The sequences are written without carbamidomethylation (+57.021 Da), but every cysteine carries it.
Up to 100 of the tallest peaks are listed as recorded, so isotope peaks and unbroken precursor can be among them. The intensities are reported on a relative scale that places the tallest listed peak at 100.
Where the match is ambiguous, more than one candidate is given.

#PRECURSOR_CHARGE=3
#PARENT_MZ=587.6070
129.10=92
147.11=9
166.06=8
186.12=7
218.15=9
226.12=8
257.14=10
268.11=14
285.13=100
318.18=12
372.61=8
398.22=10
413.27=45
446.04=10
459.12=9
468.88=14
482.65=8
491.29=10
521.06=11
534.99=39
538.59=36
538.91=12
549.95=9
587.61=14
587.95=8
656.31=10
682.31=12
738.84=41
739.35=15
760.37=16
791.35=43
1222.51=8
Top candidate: FHIEEEGKGTDAEGNK
Estimated confidence: probable
Modified residues: none | Molecular formula: C74H113N21O29 | Precursor mass error: -1.2 ppm | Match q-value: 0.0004 | Order taken from the database: E6-K8, G9-E13, G14-N15
Matched peaks:
285.13  b(2)
129.10  y(1)-H2O
791.35  y(8)
738.84  y(14)++
538.59  y(15)+++
739.35  y(14)++ isotope
587.61  prec+++
318.18  y(3)
398.22  b(3)
257.14  a(2)
656.31  b(5)
147.11  y(1)

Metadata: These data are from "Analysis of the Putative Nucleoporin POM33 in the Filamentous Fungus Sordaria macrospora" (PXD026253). Origin (species): Sordaria macrospora. Mycelium grown 3 d in liquid BMM; anti-TagRFP-T immunoprecipitation on Protein G Dynabeads; SDS-PAGE, lanes cut into 4 pieces, tryptic in-gel digestion, C18 StageTips; nanoLC C18 94 min gradient, Q Exactive HF, top10 HCD DDA; MaxQuant LFQ. The sample: material: mycelium; medium: biomalt maize medium (BMM), liquid; time: 3 days growth; extract: anti-TagRFP-T pulldown, in-gel tryptic digest. Digestion was done with trypsin. Instrument | Q Exactive HF. These are deconvoluted peaks, so an ion of higher charge, the precursor included, can appear at its 1+ m/z.